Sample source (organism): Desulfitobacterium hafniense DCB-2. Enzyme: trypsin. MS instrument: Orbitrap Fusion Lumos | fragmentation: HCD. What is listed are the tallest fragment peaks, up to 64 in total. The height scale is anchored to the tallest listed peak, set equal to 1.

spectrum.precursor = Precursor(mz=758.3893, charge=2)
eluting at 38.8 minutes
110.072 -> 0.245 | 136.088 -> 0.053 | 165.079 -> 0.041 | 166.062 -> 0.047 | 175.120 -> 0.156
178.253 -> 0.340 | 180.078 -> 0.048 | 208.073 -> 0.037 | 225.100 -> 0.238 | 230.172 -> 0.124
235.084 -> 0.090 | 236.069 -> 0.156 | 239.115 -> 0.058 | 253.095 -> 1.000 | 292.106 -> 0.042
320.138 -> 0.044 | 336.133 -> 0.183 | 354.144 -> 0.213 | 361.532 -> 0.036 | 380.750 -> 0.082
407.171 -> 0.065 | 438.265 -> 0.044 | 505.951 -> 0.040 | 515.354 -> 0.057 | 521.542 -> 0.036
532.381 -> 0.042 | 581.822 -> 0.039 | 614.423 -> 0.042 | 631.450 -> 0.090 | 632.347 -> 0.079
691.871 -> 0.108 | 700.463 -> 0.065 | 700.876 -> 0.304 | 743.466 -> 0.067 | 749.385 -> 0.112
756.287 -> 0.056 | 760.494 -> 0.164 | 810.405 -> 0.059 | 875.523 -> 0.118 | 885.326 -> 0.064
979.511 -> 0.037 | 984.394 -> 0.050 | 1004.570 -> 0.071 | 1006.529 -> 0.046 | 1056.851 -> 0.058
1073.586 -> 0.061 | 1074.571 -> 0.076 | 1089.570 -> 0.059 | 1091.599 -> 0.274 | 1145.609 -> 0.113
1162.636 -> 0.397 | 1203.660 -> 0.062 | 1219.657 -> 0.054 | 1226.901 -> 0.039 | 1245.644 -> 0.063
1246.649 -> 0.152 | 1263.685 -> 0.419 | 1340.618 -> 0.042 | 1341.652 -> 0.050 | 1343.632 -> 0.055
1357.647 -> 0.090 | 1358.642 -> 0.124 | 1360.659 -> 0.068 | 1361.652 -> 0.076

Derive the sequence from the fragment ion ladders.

From precursor m/z 758.3893 and charge 2+, the neutral mass comes to 1514.764 Da.

Stepping through the y ions from the C-terminus, beginning from water plus a proton (19.018):
y1 175.120: +156.102 = R
y2 532.381: +357.261 = K(+229.16)
y3 631.450: +99.069 = V
y4 760.494: +129.044 = E
y5 875.523: +115.029 = D
y6 1004.570: +129.047 = E
y7 1091.599: +87.029 = S
y8 1162.636: +71.037 = A
y9 1263.685: +101.049 = T
From the last y ion to the intact peptide (MH+): 252.09 = maybe D + H; order not shown

b ions: N-terminus first, starting mass one proton (1.007):
b2 253.095: +252.088 = maybe D + H; order not shown
b3 354.144: +101.049 = T
b? 756.287: +402.143 = a gap of unknown composition
b? 885.326: +129.039 = E
b? 984.394: +99.068 = V
b? 1341.652: +357.258 = K(+229.16)
Subtracting water and the last b ion from MH+: 156.11 = R

Together the steps give [gap 252.088]TASEDEVK(tmt)R, with each open stretch written as its mass.

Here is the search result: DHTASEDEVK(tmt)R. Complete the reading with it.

252.088: DH, 252.086 by calculation
Calculated mass 1514.753 Da; observed 1514.764 Da.

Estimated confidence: 99%
Fragment assignments: 253.095 [b2] | 1263.685 [y9] | 1162.636 [y8] | 700.876 [y10 2+] | 1091.599 [y7] | 110.072 [Imm-H] | 225.100 [a2] | 354.144 [b3] | 336.133 [b3-H2O] | 760.494 [y4] | 175.120 [y1] | 1246.649 [y9-NH3] | 230.172 [whole tag] | 875.523 [y5] | 1145.609 [y8-NH3] | 749.385 [prec-H2O 2+] | 691.871 [y10-H2O 2+] | 235.084 [b2-H2O] | 631.450 [y3] | 632.347 [y9 2+] | 1074.571 [y7-NH3] | 1004.570 [y6] | 743.466 [y4-NH3] | 407.171 [b4-H2O] | 885.326 [b8] | 1073.586 [y7-H2O] | 239.115 [internal HT] | 515.354 [y2-NH3] | 756.287 [b7] | 984.394 [b9] | 1341.652 [b10] | 438.265 [y5 2+] | 614.423 [y3-NH3] | 532.381 [y2] | 581.822 [y8 2+]